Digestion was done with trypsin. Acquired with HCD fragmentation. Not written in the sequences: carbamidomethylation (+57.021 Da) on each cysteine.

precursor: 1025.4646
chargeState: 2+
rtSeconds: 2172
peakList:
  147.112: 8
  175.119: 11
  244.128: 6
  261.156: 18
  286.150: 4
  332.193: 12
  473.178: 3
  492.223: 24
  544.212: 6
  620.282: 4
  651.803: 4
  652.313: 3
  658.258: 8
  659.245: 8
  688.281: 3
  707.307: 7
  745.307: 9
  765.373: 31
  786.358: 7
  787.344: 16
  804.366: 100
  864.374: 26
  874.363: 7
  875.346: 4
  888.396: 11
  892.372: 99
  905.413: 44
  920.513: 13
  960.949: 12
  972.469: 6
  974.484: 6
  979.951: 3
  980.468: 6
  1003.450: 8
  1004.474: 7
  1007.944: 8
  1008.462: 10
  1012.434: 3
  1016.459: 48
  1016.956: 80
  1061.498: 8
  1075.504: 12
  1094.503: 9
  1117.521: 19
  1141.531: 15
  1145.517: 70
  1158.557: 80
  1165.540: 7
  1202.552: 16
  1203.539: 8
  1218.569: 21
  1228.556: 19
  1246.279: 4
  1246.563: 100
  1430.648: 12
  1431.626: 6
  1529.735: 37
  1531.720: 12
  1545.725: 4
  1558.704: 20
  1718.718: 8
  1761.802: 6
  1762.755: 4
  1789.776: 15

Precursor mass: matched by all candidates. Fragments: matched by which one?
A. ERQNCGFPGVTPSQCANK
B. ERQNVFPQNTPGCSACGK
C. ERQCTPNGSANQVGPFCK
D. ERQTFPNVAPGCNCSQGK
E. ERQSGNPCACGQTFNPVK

The peptide is ERQNCGFPGVTPSQCANK (A). Matched b and y ions stand at 22 for A, 3 for B, 3 for C, 5 for D and 3 for E.

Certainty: confident, 99%
What each peak is: 147.112 is y1+, 244.128 is y2-NH3+, 261.156 is y2+, 286.150 is b2+, 332.193 is y3+, 473.178 is int(PSQC), 492.223 is y4+, 620.282 is y5+, 658.258 is int(PSQCAN), 688.281 is b5+, 707.307 is y6+, 745.307 is b6+, 786.358 is y7-H2O+, 787.344 is y7-NH3+, 804.366 is y7+, 864.374 is a7+, 874.363 is b7-H2O+, 875.346 is b7-NH3+, 888.396 is y8-NH3+, 892.372 is b7+, 905.413 is y8+, 960.949 is y17++, 1004.474 is y9+, 1016.459 is precursor-H2O++, 1016.956 is precursor-NH3++, 1061.498 is y10+, 1117.521 is a10+, 1141.531 is y11-NH3+, 1145.517 is b10+, 1158.557 is y11+, 1218.569 is a11+, 1228.556 is b11-H2O+, 1246.563 is b11+, 1430.648 is b13+, 1558.704 is b14+, 1718.718 is b15+, 1789.776 is b16+